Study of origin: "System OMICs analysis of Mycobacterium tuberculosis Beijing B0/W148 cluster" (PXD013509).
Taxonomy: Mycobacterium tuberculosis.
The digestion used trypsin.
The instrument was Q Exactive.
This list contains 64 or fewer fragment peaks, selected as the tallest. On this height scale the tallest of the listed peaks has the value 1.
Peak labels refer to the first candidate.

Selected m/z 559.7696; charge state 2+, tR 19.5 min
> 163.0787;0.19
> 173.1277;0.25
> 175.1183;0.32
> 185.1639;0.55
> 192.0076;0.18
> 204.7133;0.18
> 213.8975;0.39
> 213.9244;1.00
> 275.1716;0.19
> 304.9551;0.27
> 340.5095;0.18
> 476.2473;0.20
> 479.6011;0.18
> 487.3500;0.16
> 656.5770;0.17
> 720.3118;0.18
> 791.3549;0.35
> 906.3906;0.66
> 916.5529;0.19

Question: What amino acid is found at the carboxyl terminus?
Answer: Arginine, written R.

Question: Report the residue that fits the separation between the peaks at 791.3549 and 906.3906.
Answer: That is a gap of 115.0357, so it matches aspartate (D) (residue mass 115.0269).

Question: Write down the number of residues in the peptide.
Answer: It contains 10 residues.

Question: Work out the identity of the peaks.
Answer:
- y1, 175.1183
- a2, 185.1639
- y4, 476.2473
- y6, 720.3118
- y7, 791.3549
- y8, 906.3906

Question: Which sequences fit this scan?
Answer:
#1 VIDAEDATER, probability 99%

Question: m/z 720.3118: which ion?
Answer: What appears at m/z 720.3118 is y6, namely the last 6 residues (EDATER), charge 1+.

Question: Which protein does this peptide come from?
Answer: Phosphoglucosamine mutase (glmM, P9WN41), residues 152 to 161.